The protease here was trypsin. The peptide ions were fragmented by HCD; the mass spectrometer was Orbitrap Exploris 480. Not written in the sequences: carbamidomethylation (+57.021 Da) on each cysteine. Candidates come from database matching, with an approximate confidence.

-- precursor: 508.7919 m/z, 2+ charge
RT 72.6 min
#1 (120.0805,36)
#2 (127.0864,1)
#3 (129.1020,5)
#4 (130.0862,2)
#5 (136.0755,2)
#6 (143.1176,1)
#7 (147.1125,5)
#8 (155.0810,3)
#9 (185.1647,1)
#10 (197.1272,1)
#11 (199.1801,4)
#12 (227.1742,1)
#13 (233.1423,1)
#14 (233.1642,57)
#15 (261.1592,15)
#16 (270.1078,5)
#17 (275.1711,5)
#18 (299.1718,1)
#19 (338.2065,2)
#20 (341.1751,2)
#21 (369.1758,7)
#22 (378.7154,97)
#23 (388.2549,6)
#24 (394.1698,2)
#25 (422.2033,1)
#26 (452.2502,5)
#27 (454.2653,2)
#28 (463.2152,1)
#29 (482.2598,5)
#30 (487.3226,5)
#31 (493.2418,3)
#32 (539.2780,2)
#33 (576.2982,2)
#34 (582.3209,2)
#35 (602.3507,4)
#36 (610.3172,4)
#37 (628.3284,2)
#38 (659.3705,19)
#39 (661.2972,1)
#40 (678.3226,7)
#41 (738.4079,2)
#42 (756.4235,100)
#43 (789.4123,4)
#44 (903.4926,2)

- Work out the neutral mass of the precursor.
  1015.569 Da [(m/z − 1.00728) × 2].

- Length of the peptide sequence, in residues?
  The peptide has 10 residues.

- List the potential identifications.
  IFPGDVLGAK
Assignment confidence: 0.99
Competing matches: none in contention

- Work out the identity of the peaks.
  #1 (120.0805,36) F immonium
#2 (127.0864,1) int(PG-CO)
#3 (129.1020,5) y1-H2O
#4 (130.0862,2) y1-NH3
#5 (136.0755,2) none
#6 (143.1176,1) none
#7 (147.1125,5) y1
#8 (155.0810,3) int(PG)
#9 (185.1647,1) none
#10 (197.1272,1) none
#11 (199.1801,4) none
#12 (227.1742,1) none
#13 (233.1423,1) none
#14 (233.1642,57) a2
#15 (261.1592,15) b2
#16 (270.1078,5) int(PGD)
#17 (275.1711,5) y3
#18 (299.1718,1) none
#19 (338.2065,2) none
#20 (341.1751,2) none
#21 (369.1758,7) int(PGDV)
#22 (378.7154,97) y8^2+
#23 (388.2549,6) y4
#24 (394.1698,2) none
#25 (422.2033,1) none
#26 (452.2502,5) y9^2+
#27 (454.2653,2) none
#28 (463.2152,1) none
#29 (482.2598,5) int(PGDVL)
#30 (487.3226,5) y5
#31 (493.2418,3) none
#32 (539.2780,2) int(PGDVLG)
#33 (576.2982,2) none
#34 (582.3209,2) none
#35 (602.3507,4) y6
#36 (610.3172,4) none
#37 (628.3284,2) none
#38 (659.3705,19) y7
#39 (661.2972,1) none
#40 (678.3226,7) none
#41 (738.4079,2) y8-H2O
#42 (756.4235,100) y8
#43 (789.4123,4) none
#44 (903.4926,2) y9

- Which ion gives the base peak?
  The annotation at m/z 756.4235 is y8, which stands for the last 8 residues (PGDVLGAK), charge 1+.

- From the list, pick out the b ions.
  b2.

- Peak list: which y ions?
  y1, y3, y4, y5, y6, y7, y8 and y9.

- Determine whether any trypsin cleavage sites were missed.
  No missed sites.